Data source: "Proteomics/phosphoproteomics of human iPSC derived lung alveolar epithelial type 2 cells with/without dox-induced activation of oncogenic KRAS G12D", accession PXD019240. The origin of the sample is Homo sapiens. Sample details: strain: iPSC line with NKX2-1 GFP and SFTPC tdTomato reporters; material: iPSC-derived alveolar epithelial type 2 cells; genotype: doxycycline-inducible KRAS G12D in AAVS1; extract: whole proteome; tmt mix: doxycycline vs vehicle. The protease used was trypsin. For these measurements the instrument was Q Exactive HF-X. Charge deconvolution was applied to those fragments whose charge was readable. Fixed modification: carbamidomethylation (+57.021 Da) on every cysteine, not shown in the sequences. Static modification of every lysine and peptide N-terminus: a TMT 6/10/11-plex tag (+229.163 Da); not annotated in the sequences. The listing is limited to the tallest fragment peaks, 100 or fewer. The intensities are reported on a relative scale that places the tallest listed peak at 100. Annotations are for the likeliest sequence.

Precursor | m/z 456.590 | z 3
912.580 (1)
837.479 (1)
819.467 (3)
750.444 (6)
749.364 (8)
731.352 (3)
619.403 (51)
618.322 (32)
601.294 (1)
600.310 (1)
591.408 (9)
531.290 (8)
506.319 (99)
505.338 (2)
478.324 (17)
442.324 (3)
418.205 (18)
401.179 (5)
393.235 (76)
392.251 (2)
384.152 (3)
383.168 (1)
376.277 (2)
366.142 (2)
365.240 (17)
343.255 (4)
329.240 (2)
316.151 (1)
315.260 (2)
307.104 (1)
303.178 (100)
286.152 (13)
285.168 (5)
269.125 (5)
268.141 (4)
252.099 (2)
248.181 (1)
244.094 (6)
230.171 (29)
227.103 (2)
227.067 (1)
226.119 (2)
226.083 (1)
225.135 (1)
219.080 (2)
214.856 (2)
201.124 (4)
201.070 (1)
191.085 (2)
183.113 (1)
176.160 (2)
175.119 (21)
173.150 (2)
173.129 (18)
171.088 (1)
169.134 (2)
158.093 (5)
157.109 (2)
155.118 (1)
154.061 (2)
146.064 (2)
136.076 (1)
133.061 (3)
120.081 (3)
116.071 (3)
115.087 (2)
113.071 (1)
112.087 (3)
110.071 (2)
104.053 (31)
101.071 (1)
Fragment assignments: y1 +R (175.119), y2 +Q (303.178), y3 +D (418.205), y4 +I (531.290), y5 +S (618.322), y6 +M (749.364), b1 +Y (393.235), b2 +L (506.319), b3 +L (619.403), b4 +M (750.444), b5 +S (837.479), y1-H2O (157.109), y1-NH3 (158.093), y2-H2O (285.168), y2-NH3 (286.152), y3-NH3 (401.179), y5-H2O (600.310), y5-NH3 (601.294), y6-H2O (731.352), b5-H2O (819.467), a1 (365.240), a2 (478.324), a3 (591.408), int. SI-CO (173.129), int. SI-H2O (183.113), int. MS-CO (191.085), int. MS-H2O (201.070), int. SI (201.124), int. MS (219.080), int. DQ (244.094), int. SID (316.151), Q immonium (101.071), M immonium (104.053), R-NH3 immonium (112.087), Y immonium (136.076), whole tag (230.171)
Interpretation: YLLMSIDQR
Reliability: 0.99
Also possible: -
Chemical formula: C58[13C]4H103N14[15N]O17S
Taxon: Homo sapiens
Order taken from the database: none